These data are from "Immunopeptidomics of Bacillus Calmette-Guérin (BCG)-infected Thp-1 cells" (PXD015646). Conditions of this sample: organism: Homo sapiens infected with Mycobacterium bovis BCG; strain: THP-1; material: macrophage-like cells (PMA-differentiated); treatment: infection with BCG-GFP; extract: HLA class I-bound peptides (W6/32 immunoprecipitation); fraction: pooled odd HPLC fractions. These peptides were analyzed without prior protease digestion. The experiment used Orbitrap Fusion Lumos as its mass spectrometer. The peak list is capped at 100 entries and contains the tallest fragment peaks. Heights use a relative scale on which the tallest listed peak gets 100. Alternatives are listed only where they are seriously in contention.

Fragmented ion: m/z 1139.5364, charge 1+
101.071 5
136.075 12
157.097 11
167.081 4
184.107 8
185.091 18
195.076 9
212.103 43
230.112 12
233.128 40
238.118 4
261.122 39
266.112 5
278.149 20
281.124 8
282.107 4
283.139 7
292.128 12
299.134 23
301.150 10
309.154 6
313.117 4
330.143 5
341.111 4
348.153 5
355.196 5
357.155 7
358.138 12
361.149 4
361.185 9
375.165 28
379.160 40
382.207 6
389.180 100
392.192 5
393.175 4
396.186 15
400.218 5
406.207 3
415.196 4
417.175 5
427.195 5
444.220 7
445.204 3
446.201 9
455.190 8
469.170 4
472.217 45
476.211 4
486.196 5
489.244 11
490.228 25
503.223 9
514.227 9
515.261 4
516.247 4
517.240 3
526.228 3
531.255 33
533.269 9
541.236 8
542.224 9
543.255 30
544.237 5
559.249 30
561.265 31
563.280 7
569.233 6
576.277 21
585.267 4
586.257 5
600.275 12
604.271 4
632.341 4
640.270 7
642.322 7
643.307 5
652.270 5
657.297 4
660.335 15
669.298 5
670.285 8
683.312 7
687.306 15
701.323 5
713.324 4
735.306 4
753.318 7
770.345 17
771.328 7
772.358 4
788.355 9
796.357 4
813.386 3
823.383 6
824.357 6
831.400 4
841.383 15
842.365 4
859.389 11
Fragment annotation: int. PYQ (389.18); int. PNPY (472.22); a5 (531.26); int. PYQTA (561.27); b5 (559.25); int. NPY (375.17); int. PYQT (490.23); b3 (299.13); b2 (185.09); b7-H2O (770.35); b4 (396.19); int. PYQTAV (660.34); b8-H2O (841.38); b6 (687.31); int. PNPYQ (600.28); imm. Y (136.08); a2 (157.10); b8 (859.39); int. QTA (301.15); b5-NH3 (542.22); b7 (788.36); int. NPYQ (503.22); b6-NH3 (670.29); b5-H2O (541.24); b7-NH3 (771.33); int. QTA-H2O (283.14); y5-H2O (563.28); int. PNP (309.15); imm. Q (101.07); b6-H2O (669.30); int. QTAV (400.22); int. PNPYQT (701.32); a8 (831.40); b8-NH3 (842.37); int. YQT (393.18)
Matches:
  SPNPYQTAVY 99%
Theoretical neutral mass: 1138.5295 Da; Matched intensity: 50%; Bond coverage: 7 of 9; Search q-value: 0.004; Order taken from the database: S1-P2, V9-Y10